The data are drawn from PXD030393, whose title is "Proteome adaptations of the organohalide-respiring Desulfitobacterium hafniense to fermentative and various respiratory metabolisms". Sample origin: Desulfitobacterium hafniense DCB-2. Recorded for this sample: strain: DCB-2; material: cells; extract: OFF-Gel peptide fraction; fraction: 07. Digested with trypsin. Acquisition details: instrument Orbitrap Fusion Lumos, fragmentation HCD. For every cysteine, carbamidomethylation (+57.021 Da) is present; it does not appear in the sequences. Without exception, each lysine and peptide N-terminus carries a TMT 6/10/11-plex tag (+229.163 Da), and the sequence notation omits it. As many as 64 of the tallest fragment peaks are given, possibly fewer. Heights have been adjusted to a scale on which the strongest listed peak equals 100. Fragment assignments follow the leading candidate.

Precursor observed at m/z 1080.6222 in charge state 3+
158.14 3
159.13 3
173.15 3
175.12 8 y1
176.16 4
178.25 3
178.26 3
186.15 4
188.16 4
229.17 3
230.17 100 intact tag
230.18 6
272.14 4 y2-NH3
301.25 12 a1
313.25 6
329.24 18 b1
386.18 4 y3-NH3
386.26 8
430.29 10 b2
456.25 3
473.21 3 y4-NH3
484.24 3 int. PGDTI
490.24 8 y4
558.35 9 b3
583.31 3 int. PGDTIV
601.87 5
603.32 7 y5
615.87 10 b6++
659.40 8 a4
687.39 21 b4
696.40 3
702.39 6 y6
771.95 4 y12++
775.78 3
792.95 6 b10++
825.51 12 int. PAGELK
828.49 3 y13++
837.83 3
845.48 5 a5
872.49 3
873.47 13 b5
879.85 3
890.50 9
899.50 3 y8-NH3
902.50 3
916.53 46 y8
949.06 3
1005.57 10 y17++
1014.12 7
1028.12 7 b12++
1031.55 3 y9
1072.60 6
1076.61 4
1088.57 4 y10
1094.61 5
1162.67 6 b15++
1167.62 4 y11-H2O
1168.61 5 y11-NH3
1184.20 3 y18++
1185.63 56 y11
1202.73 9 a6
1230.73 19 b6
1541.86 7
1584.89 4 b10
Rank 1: VTQEWKPAGELKPGDTIVLSNNR
Reliability: 0.99
Competing matches: none in contention
Modifications: only the fixed ones
Chemical formula: C136[13C]12H242N35[15N]3O42
Precursor error: +5.1 ppm
Explained intensity: 79%
Bond coverage: 16 of 22
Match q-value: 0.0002
Protein's organism: Desulfitobacterium hafniense